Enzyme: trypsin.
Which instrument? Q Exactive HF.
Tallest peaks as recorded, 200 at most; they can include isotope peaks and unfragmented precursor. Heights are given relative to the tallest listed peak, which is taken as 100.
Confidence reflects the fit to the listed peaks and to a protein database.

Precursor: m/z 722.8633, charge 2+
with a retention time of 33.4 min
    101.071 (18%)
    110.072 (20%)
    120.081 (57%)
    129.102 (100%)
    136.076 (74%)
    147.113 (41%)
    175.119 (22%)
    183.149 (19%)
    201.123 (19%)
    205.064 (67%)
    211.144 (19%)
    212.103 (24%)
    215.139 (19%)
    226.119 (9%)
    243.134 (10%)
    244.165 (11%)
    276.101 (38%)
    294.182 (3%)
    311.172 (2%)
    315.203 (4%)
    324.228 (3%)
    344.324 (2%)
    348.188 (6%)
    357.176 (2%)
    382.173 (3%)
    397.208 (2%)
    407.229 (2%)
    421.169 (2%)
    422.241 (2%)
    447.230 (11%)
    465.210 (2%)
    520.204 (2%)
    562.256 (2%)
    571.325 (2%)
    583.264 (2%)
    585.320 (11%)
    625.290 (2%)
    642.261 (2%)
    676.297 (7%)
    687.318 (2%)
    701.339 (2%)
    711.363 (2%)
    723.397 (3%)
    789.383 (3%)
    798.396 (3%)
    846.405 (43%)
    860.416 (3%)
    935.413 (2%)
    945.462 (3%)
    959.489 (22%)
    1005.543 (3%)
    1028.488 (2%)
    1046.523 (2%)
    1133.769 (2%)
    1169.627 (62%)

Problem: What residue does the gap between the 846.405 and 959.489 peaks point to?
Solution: Measured gap 113.084 versus residue mass 113.084: a match to leucine or isoleucine (L/I).

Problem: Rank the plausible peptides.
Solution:
1. M[+15.9949]GAPLIGINDSGGAR: secure, 99%

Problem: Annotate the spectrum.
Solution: y1 at 175.12, b2 at 205.06, b3-CH4SO at 212.10, int(GAP) at 226.12, b3 at 276.10, int(PLI) at 324.23, b5-CH4SO at 422.24, y5 at 447.23, y6 at 562.26, y12²⁺ at 585.32, y7 at 676.30, y8 at 789.38, y9 at 846.41, y10 at 959.49, y12 at 1169.63

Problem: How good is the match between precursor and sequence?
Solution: The m/z should be 722.8643 in theory, so the error is -1.4 ppm.

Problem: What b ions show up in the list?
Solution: b2 and b3.

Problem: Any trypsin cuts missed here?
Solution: No.